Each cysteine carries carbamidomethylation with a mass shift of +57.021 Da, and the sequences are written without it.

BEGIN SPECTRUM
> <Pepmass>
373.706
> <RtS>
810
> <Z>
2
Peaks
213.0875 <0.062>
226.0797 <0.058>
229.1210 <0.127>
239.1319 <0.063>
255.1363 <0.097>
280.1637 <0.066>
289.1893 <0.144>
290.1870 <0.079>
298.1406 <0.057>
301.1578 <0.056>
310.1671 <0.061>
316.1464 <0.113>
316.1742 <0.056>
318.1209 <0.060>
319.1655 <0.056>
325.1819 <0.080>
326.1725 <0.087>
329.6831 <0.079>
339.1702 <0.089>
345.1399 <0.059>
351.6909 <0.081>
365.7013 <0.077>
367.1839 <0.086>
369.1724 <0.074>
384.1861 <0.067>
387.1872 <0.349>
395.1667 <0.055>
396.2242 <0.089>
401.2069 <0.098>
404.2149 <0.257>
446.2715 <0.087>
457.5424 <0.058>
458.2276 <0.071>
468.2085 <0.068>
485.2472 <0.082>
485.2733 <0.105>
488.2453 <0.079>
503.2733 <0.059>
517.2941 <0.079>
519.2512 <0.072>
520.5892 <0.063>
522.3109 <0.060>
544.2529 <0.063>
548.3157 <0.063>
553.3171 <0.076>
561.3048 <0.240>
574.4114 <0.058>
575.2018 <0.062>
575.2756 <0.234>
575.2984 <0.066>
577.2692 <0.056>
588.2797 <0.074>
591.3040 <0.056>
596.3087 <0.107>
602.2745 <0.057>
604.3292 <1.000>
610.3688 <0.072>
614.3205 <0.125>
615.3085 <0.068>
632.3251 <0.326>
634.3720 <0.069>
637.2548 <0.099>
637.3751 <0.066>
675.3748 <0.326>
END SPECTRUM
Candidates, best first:
1) AASIDAAK, 98%
Bond coverage: 5 of 7
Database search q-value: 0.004
Cleavage: one end was not made by the enzyme
Explained peaks:
| m/z | ion |
|---|---|
| 289.1893 | y3 |
| 325.1819 | b4-H2O |
| 387.1872 | y4-NH3 |
| 404.2149 | y4 |
| 458.2276 | b5 |
| 517.2941 | y5 |
| 604.3292 | y6 |
| 675.3748 | y7 |

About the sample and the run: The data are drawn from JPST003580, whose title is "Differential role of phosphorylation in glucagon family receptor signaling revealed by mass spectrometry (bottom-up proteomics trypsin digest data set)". Origin (species): Homo sapiens. Protease: trypsin.